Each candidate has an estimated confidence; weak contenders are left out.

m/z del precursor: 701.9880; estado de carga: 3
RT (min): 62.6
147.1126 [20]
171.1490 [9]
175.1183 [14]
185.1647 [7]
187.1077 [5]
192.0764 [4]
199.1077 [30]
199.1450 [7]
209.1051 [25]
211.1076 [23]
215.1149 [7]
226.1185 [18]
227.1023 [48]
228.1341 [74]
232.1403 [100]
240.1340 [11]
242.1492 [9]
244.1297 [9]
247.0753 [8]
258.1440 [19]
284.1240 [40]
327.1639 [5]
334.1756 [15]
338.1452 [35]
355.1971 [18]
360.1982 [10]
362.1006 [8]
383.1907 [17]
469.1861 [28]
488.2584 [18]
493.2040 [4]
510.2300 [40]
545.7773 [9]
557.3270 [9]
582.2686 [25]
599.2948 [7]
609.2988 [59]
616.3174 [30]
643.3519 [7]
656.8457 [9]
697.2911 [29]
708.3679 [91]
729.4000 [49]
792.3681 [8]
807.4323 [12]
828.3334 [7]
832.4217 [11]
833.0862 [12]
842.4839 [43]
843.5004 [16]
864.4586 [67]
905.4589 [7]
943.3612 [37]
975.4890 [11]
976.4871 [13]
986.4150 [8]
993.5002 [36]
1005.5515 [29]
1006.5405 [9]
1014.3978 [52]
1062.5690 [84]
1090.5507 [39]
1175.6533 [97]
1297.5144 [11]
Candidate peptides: {"AHEMIDMDAPEGVVVYDGR": "99%"}
PTMs: none
Elemental formula: C89H138N24O31S2
Calculated monoisotopic mass: 2102.9401 Da
Error: +1.0 ppm
Matched intensity: 57%
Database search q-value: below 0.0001
Protein match: Uncharacterized protein (DPMN_091589, A0A9D4R041)
Residues: 714-732
Species: Dreissena polymorpha
Precursor neutral mass: 2102.942 Da
Fragment matches:
| m/z | ion |
|---|---|
| 171.1490 | internal-VV-CO |
| 175.1183 | y1+ |
| 199.1077 | internal-PE-CO |
| 199.1450 | internal-VV |
| 209.1051 | b2+ |
| 215.1149 | y2-NH3+ |
| 227.1023 | internal-PE |
| 232.1403 | y2+ |
| 247.0753 | internal-DM |
| 284.1240 | internal-DAP |
| 338.1452 | b3+ |
| 362.1006 | internal-DMD |
| 383.1907 | internal-PEGV |
| 469.1861 | b4+ |
| 493.2040 | y4-NH3+ |
| 510.2300 | y4+ |
| 545.7773 | y10++ |
| 582.2686 | b5+ |
| 609.2988 | y5+ |
| 697.2911 | b6+ |
| 708.3679 | y6+ |
| 807.4323 | y7+ |
| 828.3334 | b7+ |
| 864.4586 | y8+ |
| 943.3612 | b8+ |
| 975.4890 | y9-H2O+ |
| 976.4871 | y9-H2O+ iso1 |
| 993.5002 | y9+ |
| 1014.3978 | b9+ |
| 1090.5507 | y10+ |
| 1297.5144 | b12+ |

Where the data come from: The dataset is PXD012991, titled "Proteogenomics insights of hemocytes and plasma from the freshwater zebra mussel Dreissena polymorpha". Biological source: Dreissena polymorpha. Protein cleavage by trypsin. Spectra were acquired on Q Exactive.